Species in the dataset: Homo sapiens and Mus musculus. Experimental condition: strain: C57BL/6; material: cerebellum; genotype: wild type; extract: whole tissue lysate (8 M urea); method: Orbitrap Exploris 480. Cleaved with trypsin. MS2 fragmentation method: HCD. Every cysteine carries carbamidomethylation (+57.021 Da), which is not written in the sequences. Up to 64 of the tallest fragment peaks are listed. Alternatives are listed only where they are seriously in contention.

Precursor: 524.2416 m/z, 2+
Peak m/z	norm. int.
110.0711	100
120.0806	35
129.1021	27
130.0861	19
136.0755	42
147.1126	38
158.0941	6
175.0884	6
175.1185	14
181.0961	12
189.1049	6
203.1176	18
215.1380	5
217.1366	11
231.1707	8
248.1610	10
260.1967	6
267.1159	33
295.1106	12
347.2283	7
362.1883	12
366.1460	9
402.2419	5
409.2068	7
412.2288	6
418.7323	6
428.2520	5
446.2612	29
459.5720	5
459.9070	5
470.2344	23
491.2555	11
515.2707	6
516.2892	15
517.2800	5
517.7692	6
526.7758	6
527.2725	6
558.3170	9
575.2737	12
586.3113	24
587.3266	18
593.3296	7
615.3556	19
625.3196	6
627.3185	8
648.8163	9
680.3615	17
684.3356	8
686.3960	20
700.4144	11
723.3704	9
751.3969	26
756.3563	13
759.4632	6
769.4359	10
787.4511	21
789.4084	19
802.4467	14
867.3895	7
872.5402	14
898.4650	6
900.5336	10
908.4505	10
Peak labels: 147.1126 y1, 409.2068 y3, 627.3185 y5, 756.3563 y6, 129.1021 y1-H2O, 130.0861 y1-NH3, 867.3895 y7-NH3, 120.0806 F immonium, 136.0755 Y immonium
Proposed peptides: {"YQEAFFDK": "99%"}
Mods: none; Formula: C50H66N10O15; Calculated monoisotopic mass: 1046.4709 Da; Share of listed intensity explained: 21%; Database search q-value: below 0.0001; Precursor neutral mass: 1046.469 Da
Probable second peptide in the scan: M(ox)FASFPTTK (2+), giving 248.1610 y2, 295.1106 b2, 366.1460 b3, 446.2612 y4, 593.3296 y5, 680.3615 y6, 751.3969 y7, 898.4650 y8